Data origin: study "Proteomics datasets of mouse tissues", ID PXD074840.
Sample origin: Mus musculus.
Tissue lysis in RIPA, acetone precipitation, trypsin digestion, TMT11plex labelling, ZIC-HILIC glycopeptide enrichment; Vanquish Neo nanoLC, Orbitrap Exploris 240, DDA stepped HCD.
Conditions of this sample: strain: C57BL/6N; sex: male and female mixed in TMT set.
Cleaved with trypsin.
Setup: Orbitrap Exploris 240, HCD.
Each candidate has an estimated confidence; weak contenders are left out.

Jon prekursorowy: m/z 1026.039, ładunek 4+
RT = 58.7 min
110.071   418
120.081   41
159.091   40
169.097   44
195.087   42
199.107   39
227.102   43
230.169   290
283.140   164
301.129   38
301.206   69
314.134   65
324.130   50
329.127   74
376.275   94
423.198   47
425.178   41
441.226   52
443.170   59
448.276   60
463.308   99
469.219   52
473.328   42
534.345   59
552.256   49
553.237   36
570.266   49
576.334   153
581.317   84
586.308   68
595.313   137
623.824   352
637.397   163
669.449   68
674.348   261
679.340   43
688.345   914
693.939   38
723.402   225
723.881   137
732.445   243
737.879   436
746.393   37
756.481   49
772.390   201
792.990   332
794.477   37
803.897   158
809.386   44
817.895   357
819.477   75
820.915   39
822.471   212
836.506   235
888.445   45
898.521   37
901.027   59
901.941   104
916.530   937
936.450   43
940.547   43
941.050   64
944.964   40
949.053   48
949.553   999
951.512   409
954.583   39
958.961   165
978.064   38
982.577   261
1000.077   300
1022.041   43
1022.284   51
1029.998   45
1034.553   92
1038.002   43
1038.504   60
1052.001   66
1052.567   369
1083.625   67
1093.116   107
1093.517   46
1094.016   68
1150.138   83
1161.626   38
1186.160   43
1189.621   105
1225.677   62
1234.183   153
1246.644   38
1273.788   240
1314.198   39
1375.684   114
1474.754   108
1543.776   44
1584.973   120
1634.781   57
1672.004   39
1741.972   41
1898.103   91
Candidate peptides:
  [TMT6plex]-AFQFVETHGEVC[Carbamidomethyl]PANWTPESPTIK[TMT6plex]PSPTASK[TMT6plex] | 99%
PTMs: a TMT 6/10/11-plex tag on the N-terminus, carbamidomethylation on C12, a TMT 6/10/11-plex tag on K24 and a TMT 6/10/11-plex tag on K31; Calculated mass: 4100.1286 Da; Matched intensity: 84%; Backbone bonds with an ion: 27 of 30; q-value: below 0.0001; Order taken from the database: P13-A14, P21-T22, P27-T28
Annotation: immonium H = 110.07, immonium F = 120.08, immonium W = 159.09, internal PA = 169.10, internal HG = 195.09, internal TP = 199.11, internal PE = 227.10, cleaved tag = 230.17, internal PAN = 283.14, internal NW = 301.13, b1 = 301.21, internal PES = 314.13, internal HGE = 324.13, internal C[Carbamidomethyl]PA = 329.13, y1 = 376.28, internal HGEV = 423.20, internal ETHG = 425.18, internal C[Carbamidomethyl]PAN = 443.17, b2 = 448.28, y2 = 463.31, internal PANW = 469.22, y3 = 534.35, internal PANWT = 570.27, b3 = 576.33, b8-H2O++ = 586.31, b8++ = 595.31, b9++ = 623.82, y8++ = 637.40, internal PTIK[TMT6plex] = 669.45, b10-H2O++ = 679.34, b10++ = 688.35, y9++ = 693.94, b4 = 723.40, y5 = 732.45, b11++ = 737.88, y11++ = 792.99, a5 = 794.48, b12-NH3++ = 809.39, b12++ = 817.90, y6 = 819.48, b5 = 822.47, y12++ = 836.51, y7-H2O = 898.52, y13++ = 901.03, b14++ = 901.94, y7 = 916.53, y14-H2O++ = 940.55, y14-H2O++ isotope = 941.05, y14++ = 949.55, b6 = 951.51, b15++ = 958.96, y15++ = 1000.08, b7-H2O = 1034.55, b16++ = 1052.00, b7 = 1052.57, y16++ = 1093.12, b17-H2O++ = 1093.52, b17-NH3++ = 1094.02, y17++ = 1150.14, a8 = 1161.63, b8 = 1189.62, y19-NH3++ = 1225.68, y19++ = 1234.18, b9 = 1246.64, y8 = 1273.79, y20++ = 1314.20, b10 = 1375.68, b11 = 1474.75, y11 = 1584.97, b12 = 1634.78, y12 = 1672.00, y14 = 1898.10